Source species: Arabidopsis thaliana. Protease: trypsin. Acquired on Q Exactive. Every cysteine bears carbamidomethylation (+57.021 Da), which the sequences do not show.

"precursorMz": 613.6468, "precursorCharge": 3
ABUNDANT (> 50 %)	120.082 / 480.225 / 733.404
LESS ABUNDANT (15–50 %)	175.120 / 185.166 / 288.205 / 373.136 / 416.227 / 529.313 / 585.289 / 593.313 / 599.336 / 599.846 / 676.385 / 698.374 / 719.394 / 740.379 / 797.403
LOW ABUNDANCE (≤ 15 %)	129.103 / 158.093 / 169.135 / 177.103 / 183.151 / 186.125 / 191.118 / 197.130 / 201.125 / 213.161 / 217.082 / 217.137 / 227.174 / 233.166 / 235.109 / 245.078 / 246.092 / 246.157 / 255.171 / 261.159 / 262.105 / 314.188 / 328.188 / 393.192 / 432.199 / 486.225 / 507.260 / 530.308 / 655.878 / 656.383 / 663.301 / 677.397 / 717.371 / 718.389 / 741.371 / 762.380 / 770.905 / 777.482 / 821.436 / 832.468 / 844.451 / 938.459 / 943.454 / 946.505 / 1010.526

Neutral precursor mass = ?
Result 1837.919 Da; calc: (m/z − 1.00728) × 3.

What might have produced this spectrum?
LVDEQIMNVGFISM(ox)AR, probability 99%

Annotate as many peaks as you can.
Imm-F (120.08), y1-NH3 (158.09), y1 (175.12), a2 (185.17), int. IS (201.13), b2 (213.16), int. DE-CO (217.08), int. FI-CO (233.17), int. DE (245.08), int. MN (246.09), y2 (246.16), int. FI (261.16), b3 (328.19), int. DEQ (373.14), y3 (393.19), y4-CH4SO (416.23), y4 (480.23), int. DEQI (486.23), y5-CH4SO (529.31), b5 (585.29), y5 (593.31), y6-CH4SO (676.39), b6 (698.37), y7-CH4SO (733.40), y6 (740.38), y7 (797.40), y8-CH4SO (832.47), b8 (943.45), y9 (1010.53)

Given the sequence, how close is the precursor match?
Calculated m/z 613.6428 implies an error of +6.5 ppm.

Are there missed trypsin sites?
No site was missed.

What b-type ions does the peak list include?
b2, b3, b5, b6 and b8.